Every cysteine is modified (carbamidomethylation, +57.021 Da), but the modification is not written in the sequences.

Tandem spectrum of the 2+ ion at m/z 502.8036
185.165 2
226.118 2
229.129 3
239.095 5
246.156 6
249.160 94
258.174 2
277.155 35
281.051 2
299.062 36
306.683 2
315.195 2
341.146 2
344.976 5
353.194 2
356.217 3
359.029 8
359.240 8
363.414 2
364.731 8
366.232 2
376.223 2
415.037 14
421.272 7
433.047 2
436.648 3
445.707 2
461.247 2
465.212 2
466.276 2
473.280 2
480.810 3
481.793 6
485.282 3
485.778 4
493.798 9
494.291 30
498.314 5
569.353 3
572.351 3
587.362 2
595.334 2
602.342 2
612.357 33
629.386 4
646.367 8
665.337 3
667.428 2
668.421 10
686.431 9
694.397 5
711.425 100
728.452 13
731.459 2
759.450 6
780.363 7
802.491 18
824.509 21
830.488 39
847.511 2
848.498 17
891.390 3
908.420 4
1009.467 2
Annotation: y2-NH3 at 229.129, y2 at 246.156, a2 at 249.160, y4^2 at 258.174, b2 at 277.155, y5-NH3^2 at 306.683, y5^2 at 315.195, y6-NH3^2 at 356.217, y3 at 359.240, y6^2 at 364.731, b3 at 376.223, y7^2 at 421.272, prec-H2O^2 at 493.798, prec-NH3^2 at 494.291, y4-NH3 at 498.314, y5-NH3 at 612.357, y5 at 629.386, b5 at 646.367, y6-NH3 at 711.425, y6 at 728.452, a6 at 731.459, b6 at 759.450, a7 at 802.491, y7-NH3 at 824.509, b7 at 830.488
Potential peptides:
* YIVNRLAR (secure, 99%)
Modified residues: none; Chemical formula: C45H77N15O11; Calculated monoisotopic mass: 1003.5927 Da; Protein's organism: Chaetomium thermophilum; Observed mass: 1003.593 Da; Residues whose order the peaks leave open: none

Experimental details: Sample from Thermochaetoides thermophila. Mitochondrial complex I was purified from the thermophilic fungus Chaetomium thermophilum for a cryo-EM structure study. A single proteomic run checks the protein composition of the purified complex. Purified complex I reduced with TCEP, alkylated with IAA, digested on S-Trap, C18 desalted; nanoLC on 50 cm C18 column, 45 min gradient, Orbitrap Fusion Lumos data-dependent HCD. The sample: material: purified mitochondrial complex I. The protease here was trypsin. Run on Orbitrap Fusion Lumos, fragmented with HCD.